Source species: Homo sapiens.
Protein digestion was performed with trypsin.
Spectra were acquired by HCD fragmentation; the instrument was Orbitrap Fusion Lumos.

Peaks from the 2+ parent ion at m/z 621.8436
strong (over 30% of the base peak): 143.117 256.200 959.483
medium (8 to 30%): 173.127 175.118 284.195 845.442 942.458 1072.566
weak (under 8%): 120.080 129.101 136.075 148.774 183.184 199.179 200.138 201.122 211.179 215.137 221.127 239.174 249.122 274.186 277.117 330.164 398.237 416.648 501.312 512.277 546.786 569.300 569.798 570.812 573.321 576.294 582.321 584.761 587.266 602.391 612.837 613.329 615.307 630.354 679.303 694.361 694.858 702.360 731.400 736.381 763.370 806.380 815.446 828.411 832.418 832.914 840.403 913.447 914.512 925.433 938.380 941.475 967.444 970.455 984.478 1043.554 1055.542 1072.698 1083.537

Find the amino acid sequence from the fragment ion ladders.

The precursor at m/z 621.8436, charge 2+, has a neutral mass of 1241.673 Da.

y ions read from the C-terminal end; the starting point is water plus a proton (19.018):
y1 175.118: +156.100 = R
y2 274.186: +99.068 = V
y4 501.312: +227.126 = possibly A + R, or L/I + N, or Q + V (order not shown)
y5 630.354: +129.042 = E
y6 731.400: +101.046 = T
y7 845.442: +114.042 = N
y8 959.483: +114.041 = N
y9 1072.566: +113.083 = L/I
The gap from the last y ion to the whole peptide (MH+) is 170.11, which corresponds to L/I with the terminal +57.02

b series, reading in from the N-terminus, initial value a proton (1.007):
b 284.195: +283.188 = a gap that this step does not resolve
b 398.237: +114.042 = N
b 512.277: +114.040 = N
b 613.329: +101.052 = T

Partial sequence: (cam)-LLNNTE[gap 227.126]VR. L stands for leucine or isoleucine, which have the same mass.

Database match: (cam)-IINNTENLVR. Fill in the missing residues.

NL weighs 227.127, for the gap of 227.126.
Whole peptide: calculated 1241.673 Da, measured 1241.673.

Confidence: 0.85
Matched peaks: a1 (143.117), y1 (175.118), a2 (256.200), y2 (274.186), b2 (284.195), b3 (398.237), y4 (501.312), b4 (512.277), prec-H2O^2+ (612.837), b5 (613.329), y5 (630.354), y6 (731.400), y7-NH3 (828.411), y7 (845.442), y8-H2O (941.475), y8-NH3 (942.458), y8 (959.483), y9-NH3 (1055.542), y9 (1072.566)